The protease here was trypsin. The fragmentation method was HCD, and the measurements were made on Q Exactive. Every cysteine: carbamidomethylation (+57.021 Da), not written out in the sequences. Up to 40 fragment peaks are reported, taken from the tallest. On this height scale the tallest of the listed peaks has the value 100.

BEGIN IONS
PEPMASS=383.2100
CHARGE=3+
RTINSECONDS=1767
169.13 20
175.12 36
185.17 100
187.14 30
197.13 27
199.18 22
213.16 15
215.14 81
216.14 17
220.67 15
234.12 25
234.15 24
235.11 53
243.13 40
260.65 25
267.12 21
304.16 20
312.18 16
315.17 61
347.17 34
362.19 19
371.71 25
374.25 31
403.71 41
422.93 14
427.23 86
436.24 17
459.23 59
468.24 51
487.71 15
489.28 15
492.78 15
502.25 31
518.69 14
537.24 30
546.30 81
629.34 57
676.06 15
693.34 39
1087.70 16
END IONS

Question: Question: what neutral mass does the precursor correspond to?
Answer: Applying (m/z − 1.00728) × 3 yields 1146.608 Da.

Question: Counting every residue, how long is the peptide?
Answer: A total of 10 residues.

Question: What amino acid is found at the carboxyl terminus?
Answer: Arginine, written R.

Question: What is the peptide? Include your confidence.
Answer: {"VIELM(ox)GDKAR": "99%"}

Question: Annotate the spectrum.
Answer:
mz,ion
175.12,y1
374.25,y3
489.28,y4
546.30,y5
693.34,y6
347.17,y6^2
403.71,y7^2
468.24,y8^2
213.16,b2
629.34,y6-CH4SO
315.17,y6-CH4SO^2
371.71,y7-CH4SO^2
459.23,y8-H2O^2
185.17,a2

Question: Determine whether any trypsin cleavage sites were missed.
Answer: The sequence shows 1: after K8.

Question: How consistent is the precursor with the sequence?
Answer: Calculated m/z 383.2095 implies an error of +1.3 ppm.